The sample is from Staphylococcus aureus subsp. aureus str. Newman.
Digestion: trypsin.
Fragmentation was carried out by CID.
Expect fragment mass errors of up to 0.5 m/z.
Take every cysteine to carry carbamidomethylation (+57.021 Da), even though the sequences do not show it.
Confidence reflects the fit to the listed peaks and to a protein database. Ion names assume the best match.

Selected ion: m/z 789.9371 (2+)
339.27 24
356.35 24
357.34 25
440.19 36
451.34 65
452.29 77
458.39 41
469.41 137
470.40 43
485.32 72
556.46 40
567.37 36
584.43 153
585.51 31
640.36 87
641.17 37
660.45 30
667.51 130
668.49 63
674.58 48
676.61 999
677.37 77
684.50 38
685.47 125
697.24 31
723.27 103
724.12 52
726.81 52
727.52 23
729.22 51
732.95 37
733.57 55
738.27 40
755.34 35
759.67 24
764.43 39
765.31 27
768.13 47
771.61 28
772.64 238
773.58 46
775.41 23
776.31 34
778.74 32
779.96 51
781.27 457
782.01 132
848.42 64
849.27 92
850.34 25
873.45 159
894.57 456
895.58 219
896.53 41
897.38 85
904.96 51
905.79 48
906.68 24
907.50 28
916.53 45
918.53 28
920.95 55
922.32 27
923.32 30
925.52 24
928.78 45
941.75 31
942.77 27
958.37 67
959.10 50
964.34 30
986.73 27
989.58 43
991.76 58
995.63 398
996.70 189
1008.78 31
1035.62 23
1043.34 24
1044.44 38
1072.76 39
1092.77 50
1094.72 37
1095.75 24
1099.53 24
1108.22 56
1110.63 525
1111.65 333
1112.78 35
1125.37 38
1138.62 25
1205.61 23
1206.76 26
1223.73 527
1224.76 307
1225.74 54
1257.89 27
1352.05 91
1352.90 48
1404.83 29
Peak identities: 485.32 (y3 +YFR), 684.50 (y5 +QA), 894.57 (y7 +PL), 995.63 (y8 +T), 1110.63 (y9 +D), 1223.73 (y10 +L), 676.61 (y11 2+ +K), 356.35 (b3 +NIK), 469.41 (b4 +L), 584.43 (b5 +D), 685.47 (b6 +T), 1094.72 (b10), 1257.89 (b11 +Y), 1404.83 (b12 +F), 339.27 (b3-NH3), 451.34 (b4-H2O), 452.29 (b4-NH3), 567.37 (b5-NH3), 764.43 (b7-H2O), 667.51 (b6-H2O or y11-H2O 2+), 781.27 (parent-H2O 2+), 470.40 (b4 13C), 585.51 (b5 13C), 996.70 (y8 13C), 1095.75 (b10 13C), 1111.65 (y9 13C), 1224.76 (y10 13C)
First choice: NIKLDTPLQAYFR
Posterior probability: 0.99
Chemical formula: C73H115N19O20
Theoretical neutral mass: 1577.8566 Da
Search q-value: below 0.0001
Protein match: Iron-sulfur cluster assembly SufBD family protein SAV0846 (SAV0846, Q99VF9)
Protein positions: 191-203
Organism: Staphylococcus aureus
Order not shown by the fragments: N1-I2, P7-L8, Q9-A10